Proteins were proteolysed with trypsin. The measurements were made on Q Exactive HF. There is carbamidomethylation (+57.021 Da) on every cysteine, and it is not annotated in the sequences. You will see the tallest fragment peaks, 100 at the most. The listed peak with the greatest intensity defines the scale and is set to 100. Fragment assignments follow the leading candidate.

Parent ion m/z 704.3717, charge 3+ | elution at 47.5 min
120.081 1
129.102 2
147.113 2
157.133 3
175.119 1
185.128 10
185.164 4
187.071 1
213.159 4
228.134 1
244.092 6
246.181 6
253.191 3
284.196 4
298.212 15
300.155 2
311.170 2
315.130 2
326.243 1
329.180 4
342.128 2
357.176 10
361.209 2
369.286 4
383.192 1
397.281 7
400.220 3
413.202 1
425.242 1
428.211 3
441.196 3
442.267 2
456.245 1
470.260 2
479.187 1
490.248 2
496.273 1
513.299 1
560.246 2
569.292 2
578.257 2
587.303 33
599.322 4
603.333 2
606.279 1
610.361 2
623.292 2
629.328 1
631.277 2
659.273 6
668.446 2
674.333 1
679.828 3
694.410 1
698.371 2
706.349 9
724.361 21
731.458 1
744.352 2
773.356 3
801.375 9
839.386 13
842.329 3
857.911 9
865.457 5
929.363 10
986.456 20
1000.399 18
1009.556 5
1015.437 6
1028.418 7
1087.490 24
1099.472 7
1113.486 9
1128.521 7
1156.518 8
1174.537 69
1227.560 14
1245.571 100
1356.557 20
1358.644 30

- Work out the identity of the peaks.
  Imm-F = 120.081; y1-H2O = 129.102; y1 = 147.113; a2 = 157.133; b2 = 185.128; internal LV-CO = 185.164; internal GE = 187.071; internal LV = 213.159; internal LGG = 228.134; internal GGE = 244.092; y2 = 246.181; internal ALV = 284.196; b3 = 298.212; internal GEI = 300.155; internal LVL = 326.243; internal PED = 342.128; internal LGGE = 357.176; y3 = 361.209; a4 = 369.286; b4 = 397.281; internal PEDV = 441.196; internal DHPE = 479.187; y4 = 490.248; y5-H2O = 569.292; y5 = 587.303; y11++ = 623.292; y12++ = 679.828; p-H2O+++ = 698.371; y6-H2O = 706.349; y6 = 724.361; y13++ = 744.352; y15++ = 801.375; y7 = 839.386; y16++ = 857.911; y8 = 986.456; y10-H2O = 1156.518; y10 = 1174.537; y11-H2O = 1227.560; y11 = 1245.571; y12 = 1358.644

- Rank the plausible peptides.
  LALVLGGEIASTFDHPEDVK, probability 99%

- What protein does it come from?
  CCT-beta (PPAR00522_LOCUS9450, A0A7S0UYV1, Polytomella parva), residues 323 to 342.

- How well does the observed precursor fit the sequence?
  Compared with the calculated m/z (704.3722), the error amounts to -0.6 ppm.